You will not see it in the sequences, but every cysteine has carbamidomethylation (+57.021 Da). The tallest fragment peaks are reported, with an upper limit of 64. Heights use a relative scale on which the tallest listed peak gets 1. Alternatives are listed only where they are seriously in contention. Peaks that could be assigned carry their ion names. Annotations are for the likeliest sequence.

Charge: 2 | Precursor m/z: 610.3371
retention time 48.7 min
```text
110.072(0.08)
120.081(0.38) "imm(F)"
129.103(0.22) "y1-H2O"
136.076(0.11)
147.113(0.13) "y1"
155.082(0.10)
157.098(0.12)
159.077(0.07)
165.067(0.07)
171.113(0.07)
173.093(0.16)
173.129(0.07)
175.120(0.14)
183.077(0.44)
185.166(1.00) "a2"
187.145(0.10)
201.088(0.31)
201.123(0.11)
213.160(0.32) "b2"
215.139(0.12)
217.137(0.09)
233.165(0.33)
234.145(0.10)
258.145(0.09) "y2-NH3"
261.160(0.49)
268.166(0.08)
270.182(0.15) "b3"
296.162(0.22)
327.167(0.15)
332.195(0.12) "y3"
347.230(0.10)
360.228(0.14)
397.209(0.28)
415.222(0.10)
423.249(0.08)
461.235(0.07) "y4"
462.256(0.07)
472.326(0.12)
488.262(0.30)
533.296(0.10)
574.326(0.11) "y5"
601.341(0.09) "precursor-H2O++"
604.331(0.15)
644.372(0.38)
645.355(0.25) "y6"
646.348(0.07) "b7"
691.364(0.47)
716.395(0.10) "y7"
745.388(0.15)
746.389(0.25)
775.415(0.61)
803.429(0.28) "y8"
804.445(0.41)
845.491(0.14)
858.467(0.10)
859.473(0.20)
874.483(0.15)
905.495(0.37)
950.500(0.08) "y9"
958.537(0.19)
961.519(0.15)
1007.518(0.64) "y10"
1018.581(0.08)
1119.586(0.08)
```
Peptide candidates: {"VIGFSAALEGQK": "99%"}
Modified residues: none
Chemical formula: C55H90N14O17
Error: -1.0 ppm
Backbone bonds with an ion: 9 of 11
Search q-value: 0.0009
Neutral mass: 1218.660 Da

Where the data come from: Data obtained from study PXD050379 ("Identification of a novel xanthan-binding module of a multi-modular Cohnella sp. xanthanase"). organism=Cohnella sp. Sample conditions: strain: 56 VKM B-36720; genome: JAZDQE000000000; material: culture supernatant (secretome); extract: in-gel tryptic digest. Digestion protease: trypsin. MS instrument: Q Exactive HF | fragmentation: HCD.